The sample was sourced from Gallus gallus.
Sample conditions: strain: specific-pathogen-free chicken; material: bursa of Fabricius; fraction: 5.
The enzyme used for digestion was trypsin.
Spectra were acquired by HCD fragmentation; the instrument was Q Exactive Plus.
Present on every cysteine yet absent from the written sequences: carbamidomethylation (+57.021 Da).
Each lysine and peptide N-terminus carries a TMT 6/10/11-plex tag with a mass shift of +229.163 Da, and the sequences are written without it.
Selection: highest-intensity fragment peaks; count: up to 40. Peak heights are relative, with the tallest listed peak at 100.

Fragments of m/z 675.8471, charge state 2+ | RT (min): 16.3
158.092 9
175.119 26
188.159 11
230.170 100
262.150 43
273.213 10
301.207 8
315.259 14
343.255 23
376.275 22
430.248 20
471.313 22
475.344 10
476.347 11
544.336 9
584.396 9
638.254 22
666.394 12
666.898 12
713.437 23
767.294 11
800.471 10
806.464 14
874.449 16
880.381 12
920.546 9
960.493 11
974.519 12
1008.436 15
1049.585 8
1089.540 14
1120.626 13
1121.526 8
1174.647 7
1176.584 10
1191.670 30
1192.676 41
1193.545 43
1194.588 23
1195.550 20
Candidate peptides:
1. LQLESCESR (0.99)
Elemental formula: C52[13C]4H96N15[15N]O20S; Bonds covered: 8 of 8; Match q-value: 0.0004; Protein match: Desmoplakin spectrin-like domain-containing protein (LOC107050955, A0A8V0Y0I0); Protein positions: 177-185
Labelled peaks:
m/z 230.170: tag ion
m/z 262.150: y2
m/z 175.119: y1
m/z 713.437: b4
m/z 343.255: b1
m/z 471.313: b2
m/z 638.254: y5
m/z 1008.436: y8
m/z 1089.540: b7
m/z 315.259: a1
m/z 880.381: y7
m/z 960.493: b6
m/z 767.294: y6
m/z 800.471: b5
m/z 1176.584: b8
m/z 584.396: b3
m/z 158.092: y1-NH3